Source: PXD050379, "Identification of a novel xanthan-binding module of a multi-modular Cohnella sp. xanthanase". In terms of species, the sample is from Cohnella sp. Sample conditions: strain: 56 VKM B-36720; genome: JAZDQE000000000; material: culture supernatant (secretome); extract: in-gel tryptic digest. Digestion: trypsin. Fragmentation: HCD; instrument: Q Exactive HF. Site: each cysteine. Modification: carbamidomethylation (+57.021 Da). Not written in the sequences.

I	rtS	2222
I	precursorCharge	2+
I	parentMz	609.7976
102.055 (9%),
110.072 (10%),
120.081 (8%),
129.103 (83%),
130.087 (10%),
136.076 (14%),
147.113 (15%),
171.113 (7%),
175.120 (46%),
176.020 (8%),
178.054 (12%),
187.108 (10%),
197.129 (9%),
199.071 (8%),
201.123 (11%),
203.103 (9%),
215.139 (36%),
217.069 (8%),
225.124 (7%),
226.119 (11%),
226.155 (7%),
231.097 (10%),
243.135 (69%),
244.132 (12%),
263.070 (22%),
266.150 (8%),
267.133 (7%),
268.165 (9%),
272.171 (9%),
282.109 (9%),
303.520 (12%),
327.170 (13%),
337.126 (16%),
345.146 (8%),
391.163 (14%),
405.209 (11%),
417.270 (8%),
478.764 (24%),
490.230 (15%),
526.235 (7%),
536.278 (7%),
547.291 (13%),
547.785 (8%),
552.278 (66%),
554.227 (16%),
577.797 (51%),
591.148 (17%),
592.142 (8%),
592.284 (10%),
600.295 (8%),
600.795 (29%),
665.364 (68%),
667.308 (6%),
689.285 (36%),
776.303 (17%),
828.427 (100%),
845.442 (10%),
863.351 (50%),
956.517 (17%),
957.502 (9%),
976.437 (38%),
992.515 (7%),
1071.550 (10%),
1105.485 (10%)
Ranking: {"M(ox)DKYIFTER": "very high"}
Formula: C54H83N13O17S
Calculated monoisotopic mass: 1217.5751 Da
Observed mass: 1217.581 Da
Fragment assignments: 175.12 y(1); 405.21 y(3); 552.28 y(4); 665.36 y(5); 828.43 y(6); 956.52 y(7); 478.76 y(7)^2; 1071.55 y(8); 536.28 y(8)^2; 263.07 b(2); 391.16 b(3); 554.23 b(4); 667.31 b(5); 199.07 b(2)-CH4SO; 490.23 b(4)-CH4SO; 526.24 a(4); 577.80 prec-CH4SO^2; 600.80 prec-H2O^2; 102.06 imm E; 120.08 imm F; 136.08 imm Y